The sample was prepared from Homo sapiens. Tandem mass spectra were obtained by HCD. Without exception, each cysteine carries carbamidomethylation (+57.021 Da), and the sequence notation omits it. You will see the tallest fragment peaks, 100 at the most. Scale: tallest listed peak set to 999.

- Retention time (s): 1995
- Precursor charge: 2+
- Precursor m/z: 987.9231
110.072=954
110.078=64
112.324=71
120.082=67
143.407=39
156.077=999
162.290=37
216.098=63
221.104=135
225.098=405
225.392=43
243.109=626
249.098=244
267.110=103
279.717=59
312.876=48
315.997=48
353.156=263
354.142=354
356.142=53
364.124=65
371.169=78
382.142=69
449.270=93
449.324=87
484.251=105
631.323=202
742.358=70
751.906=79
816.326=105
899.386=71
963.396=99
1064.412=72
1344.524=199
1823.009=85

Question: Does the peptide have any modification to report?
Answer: No, none.

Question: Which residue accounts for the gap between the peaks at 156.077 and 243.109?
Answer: Peak-to-peak difference 87.032; matches serine (S), residue mass 87.032.

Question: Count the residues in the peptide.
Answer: The peptide is 15 residues long.

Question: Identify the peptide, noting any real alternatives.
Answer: EHDYRDEHFDFIQSH (confidence 99%)

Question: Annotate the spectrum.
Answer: Imm-H = 110.072, Imm-F = 120.082, y1 = 156.077, internal QS = 216.098, y2-18 = 225.098, y2 = 243.109, b2-18 = 249.098, b2 = 267.110, y3-18 = 353.156, a3 = 354.142, b3-18 = 364.124, y3 = 371.169, b3 = 382.142, y4 = 484.251, y5 = 631.323, b6 = 816.326, b8-18 = 1064.412, b10 = 1344.524

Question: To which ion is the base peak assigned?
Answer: Ion y1 is the peak at m/z 156.077: the last residue (H), charge 1+.

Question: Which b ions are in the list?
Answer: b2, b3, b6 and b10.

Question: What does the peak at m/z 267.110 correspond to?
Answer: That's b2 at m/z 267.110, in other words the first 2 residues (EH), charge 1+.

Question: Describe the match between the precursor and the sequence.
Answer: The m/z should be 987.9219 in theory, so the error is +1.2 ppm.